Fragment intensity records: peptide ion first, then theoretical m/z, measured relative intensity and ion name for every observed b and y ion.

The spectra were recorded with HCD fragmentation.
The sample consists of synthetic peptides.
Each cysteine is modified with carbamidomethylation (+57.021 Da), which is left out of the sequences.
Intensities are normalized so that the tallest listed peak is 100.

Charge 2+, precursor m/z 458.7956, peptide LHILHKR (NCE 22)
-----
m/z 175.119, intensità 20 (y1)
m/z 251.150, intensità 77 (b2)
m/z 303.214, intensità 5 (y2)
m/z 364.234, intensità 28 (b3)
m/z 402.254, intensità 56 (y6++)
m/z 440.273, intensità 15 (y3)
m/z 477.318, intensità 9 (b4)
m/z 553.357, intensità 40 (y4)
m/z 614.377, intensità 5 (b5)
m/z 666.441, intensità 100 (y5)
m/z 742.472, intensità 17 (b6)
-----

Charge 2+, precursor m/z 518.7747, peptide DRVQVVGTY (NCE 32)
-----
m/z 182.081, intensità 90 (y1)
m/z 250.135, intensità 6 (b4++)
m/z 272.135, intensità 5 (b2)
m/z 283.129, intensità 24 (y2)
m/z 299.669, intensità 3 (b5++)
m/z 340.150, intensità 6 (y3)
m/z 349.203, intensità 2 (b6++)
m/z 371.204, intensità 5 (b3)
m/z 377.714, intensità 1 (b7++)
m/z 428.238, intensità 3 (b8++)
m/z 439.219, intensità 2 (y4)
m/z 499.262, intensità 42 (b4)
m/z 538.287, intensità 1 (y5)
m/z 598.331, intensità 96 (b5)
m/z 697.399, intensità 100 (b6)
m/z 754.421, intensità 68 (b7)
m/z 855.468, intensità 39 (b8)
-----

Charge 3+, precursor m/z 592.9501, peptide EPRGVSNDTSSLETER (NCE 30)
-----
m/z 175.119, intensità 9 (y1)
m/z 304.162, intensità 4 (y2)
m/z 324.172, intensità 6 (y5++)
m/z 367.688, intensità 3 (y6++)
m/z 383.204, intensità 1 (b3)
m/z 405.209, intensità 29 (y3)
m/z 411.204, intensità 1 (y7++)
m/z 428.201, intensità 7 (b8++)
m/z 478.725, intensità 12 (b9++)
m/z 534.252, intensità 74 (y4)
m/z 539.294, intensità 3 (b5)
m/z 626.326, intensità 7 (b6)
m/z 647.336, intensità 48 (y5)
m/z 734.368, intensità 75 (y6)
m/z 740.369, intensità 9 (b7)
m/z 821.400, intensità 100 (y7)
m/z 855.396, intensità 29 (b8)
m/z 922.448, intensità 17 (y8)
m/z 956.443, intensità 8 (b9)
m/z 1037.475, intensità 5 (y9)
m/z 1043.475, intensità 3 (b10)
m/z 1130.507, intensità 5 (b11)
-----

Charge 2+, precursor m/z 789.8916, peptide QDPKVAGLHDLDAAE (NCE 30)
-----
m/z 148.060, intensità 23 (y1)
m/z 219.098, intensità 22 (y2)
m/z 244.093, intensità 38 (b2)
m/z 290.135, intensità 8 (y3)
m/z 341.146, intensità 4 (b3)
m/z 405.162, intensità 6 (y4)
m/z 469.241, intensità 4 (b4)
m/z 473.759, intensità 5 (b9++)
m/z 518.246, intensità 4 (y5)
m/z 531.272, intensità 25 (b10++)
m/z 568.309, intensità 8 (b5)
m/z 587.814, intensità 12 (b11++)
m/z 633.273, intensità 4 (y6)
m/z 639.346, intensità 19 (b6)
m/z 645.328, intensità 44 (b12++)
m/z 668.349, intensità 100 (y13++)
m/z 680.846, intensità 30 (b13++)
m/z 716.365, intensità 24 (b14++)
m/z 770.332, intensità 17 (y7)
m/z 809.452, intensità 4 (b8)
m/z 940.437, intensità 13 (y9)
m/z 946.510, intensità 3 (b9)
m/z 1011.474, intensità 23 (y10)
m/z 1110.543, intensità 16 (y11)
m/z 1335.690, intensità 23 (y13)
-----

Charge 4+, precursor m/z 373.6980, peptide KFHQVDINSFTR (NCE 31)
-----
m/z 175.119, intensità 23 (y1)
m/z 212.121, intensità 2 (y3++)
m/z 255.637, intensità 1 (y4++)
m/z 271.148, intensità 3 (b4++)
m/z 276.167, intensità 100 (y2)
m/z 276.171, intensità 100 (b2)
m/z 290.161, intensità 1 (b7+++)
m/z 320.682, intensità 3 (b5++)
m/z 378.195, intensità 53 (b6++)
m/z 406.207, intensità 2 (y10+++)
m/z 406.208, intensità 2 (b10+++)
m/z 423.235, intensità 26 (y3)
m/z 426.714, intensità 1 (y7++)
m/z 434.737, intensità 15 (b7++)
m/z 491.759, intensità 4 (b8++)
m/z 510.267, intensità 18 (y4)
m/z 535.275, intensità 1 (b9++)
m/z 541.288, intensità 5 (b4)
m/z 640.357, intensità 4 (b5)
m/z 755.383, intensità 18 (b6)
m/z 852.421, intensità 1 (y7)
m/z 868.468, intensità 2 (b7)
m/z 982.510, intensità 1 (b8)
-----

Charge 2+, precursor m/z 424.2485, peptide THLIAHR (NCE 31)
-----
m/z 175.119, intensità 24 (y1)
m/z 239.114, intensità 68 (b2)
m/z 312.178, intensità 4 (y2)
m/z 352.198, intensità 24 (b3)
m/z 373.725, intensità 33 (y6++)
m/z 383.215, intensità 16 (y3)
m/z 465.282, intensità 1 (b4)
m/z 496.299, intensità 54 (y4)
m/z 536.319, intensità 2 (b5)
m/z 609.383, intensità 100 (y5)
m/z 746.442, intensità 2 (y6)
-----